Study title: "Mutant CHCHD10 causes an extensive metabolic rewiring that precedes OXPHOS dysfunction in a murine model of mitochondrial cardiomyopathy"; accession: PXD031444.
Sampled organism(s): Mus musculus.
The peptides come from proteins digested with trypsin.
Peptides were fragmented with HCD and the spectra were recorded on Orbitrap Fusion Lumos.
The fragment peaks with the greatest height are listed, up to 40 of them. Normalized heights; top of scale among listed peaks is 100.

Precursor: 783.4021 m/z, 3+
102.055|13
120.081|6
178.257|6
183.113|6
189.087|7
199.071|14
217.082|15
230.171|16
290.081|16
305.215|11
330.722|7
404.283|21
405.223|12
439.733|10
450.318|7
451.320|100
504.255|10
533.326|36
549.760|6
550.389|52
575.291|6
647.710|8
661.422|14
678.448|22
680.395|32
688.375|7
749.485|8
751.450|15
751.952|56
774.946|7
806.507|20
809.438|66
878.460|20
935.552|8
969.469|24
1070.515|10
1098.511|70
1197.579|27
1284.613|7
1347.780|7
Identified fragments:
| m/z | ion |
|---|---|
| 451.320 | y1 |
| 1098.511 | b6 |
| 809.438 | b4 |
| 550.389 | y2 |
| 533.326 | b2 |
| 680.395 | b3 |
| 1197.579 | b7 |
| 969.469 | b5 |
| 678.448 | y3 |
| 404.283 | b1 |
| 806.507 | y5 |
| 290.081 | EC(+57.02) internal |
| 217.082 | SE internal |
| 199.071 | SE-H2O internal |
| 661.422 | y3-NH3 |
| 102.055 | imm. E |
| 305.215 | cleaved tag |
| 1070.515 | a6 |
| 749.485 | y4 |
| 935.552 | y6 |
| 1284.613 | b8 |
| 189.087 | SE-CO internal |
| 120.081 | imm. F |
Possible identities:
#1 (+304.21)-VEFEC(+57.02)EVSEEGAQVK(+304.21) | near certain
Mods: a TMTpro tag on the N-terminus, carbamidomethylation on C5 and a TMTpro tag on K15 | Error: -0.8 ppm | Backbone bonds with an ion: 14 of 14 | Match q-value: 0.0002 | From protein: Myosin-binding protein C, cardiac-type (Mybpc3, O70468) | Location: 467-481 | Species: Mus musculus | Neutral mass: 2347.184 Da | Residues whose order the peaks leave open: none